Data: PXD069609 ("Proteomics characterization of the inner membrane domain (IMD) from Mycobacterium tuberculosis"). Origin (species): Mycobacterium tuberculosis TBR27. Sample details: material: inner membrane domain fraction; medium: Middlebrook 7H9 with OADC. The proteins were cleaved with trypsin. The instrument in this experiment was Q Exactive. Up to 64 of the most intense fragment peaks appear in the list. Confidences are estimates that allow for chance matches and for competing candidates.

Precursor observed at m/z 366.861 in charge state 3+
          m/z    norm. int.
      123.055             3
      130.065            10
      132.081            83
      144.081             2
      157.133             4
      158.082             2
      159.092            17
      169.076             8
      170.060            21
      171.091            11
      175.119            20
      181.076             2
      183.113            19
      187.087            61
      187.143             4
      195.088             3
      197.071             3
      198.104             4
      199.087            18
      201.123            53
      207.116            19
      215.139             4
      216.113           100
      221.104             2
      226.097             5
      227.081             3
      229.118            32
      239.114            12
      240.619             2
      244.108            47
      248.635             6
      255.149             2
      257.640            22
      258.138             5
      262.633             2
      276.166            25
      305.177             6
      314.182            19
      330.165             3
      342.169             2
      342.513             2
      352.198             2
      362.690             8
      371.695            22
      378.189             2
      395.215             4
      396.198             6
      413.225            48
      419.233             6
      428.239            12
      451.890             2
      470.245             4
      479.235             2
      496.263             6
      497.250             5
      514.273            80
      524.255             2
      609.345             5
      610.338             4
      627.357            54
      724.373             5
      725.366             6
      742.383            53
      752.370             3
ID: GWLDLTHTR (0.99)
Modified residues: none; Elemental formula: C49H75N15O14; Bond coverage: 7 of 8; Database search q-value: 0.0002
Fragment assignments: 175.119 y1; 276.166 y2; 413.225 y3; 207.116 y3++; 514.273 y4; 257.640 y4++; 627.357 y5; 314.182 y5++; 742.383 y6; 371.695 y6++; 428.239 y7++; 244.108 b2; 395.215 y3-H2O; 396.198 y3-NH3; 496.263 y4-H2O; 497.250 y4-NH3; 248.635 y4-H2O++; 609.345 y5-H2O; 305.177 y5-H2O++; 724.373 y6-H2O; 362.690 y6-H2O++; 419.233 y7-H2O++; 226.097 b2-H2O; 216.113 a2; 187.143 internal LT-CO; 201.123 internal LD-CO; 215.139 internal LT; 221.104 internal TH-H2O; 229.118 internal LD; 239.114 internal TH; 330.165 internal DLT; 352.198 internal LTH; 159.092 immonium W; 258.138 y4++ M+1